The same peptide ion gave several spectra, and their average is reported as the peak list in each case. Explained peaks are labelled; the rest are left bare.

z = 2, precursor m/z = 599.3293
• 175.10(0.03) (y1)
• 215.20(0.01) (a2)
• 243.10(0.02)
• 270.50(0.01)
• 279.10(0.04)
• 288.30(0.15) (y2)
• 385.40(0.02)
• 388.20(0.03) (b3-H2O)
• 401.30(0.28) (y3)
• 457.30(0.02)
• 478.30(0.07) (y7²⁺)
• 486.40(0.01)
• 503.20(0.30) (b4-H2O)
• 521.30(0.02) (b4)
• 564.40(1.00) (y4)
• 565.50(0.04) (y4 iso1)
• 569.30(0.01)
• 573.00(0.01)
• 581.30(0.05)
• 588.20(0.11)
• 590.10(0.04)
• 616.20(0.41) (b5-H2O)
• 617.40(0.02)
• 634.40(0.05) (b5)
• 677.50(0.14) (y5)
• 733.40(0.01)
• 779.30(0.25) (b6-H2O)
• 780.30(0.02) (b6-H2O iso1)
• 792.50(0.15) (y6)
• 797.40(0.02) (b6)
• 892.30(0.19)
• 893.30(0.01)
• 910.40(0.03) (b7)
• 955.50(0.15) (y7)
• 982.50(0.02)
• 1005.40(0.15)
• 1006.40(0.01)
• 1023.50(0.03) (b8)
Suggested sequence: ELYDIYLLR 0.99
Theoretical neutral mass: 1196.6441 Da
Share of listed intensity explained: 81%
Bond coverage: 7 of 8
Protein match: UPF0039 protein C11D3.02c (SPAC11D3.02c, Q10081)
Protein positions: 18-26

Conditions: organism=Schizosaccharomyces pombe. Fragmentation used: CID. Fragment masses are of low resolution, good to about 0.5 m/z.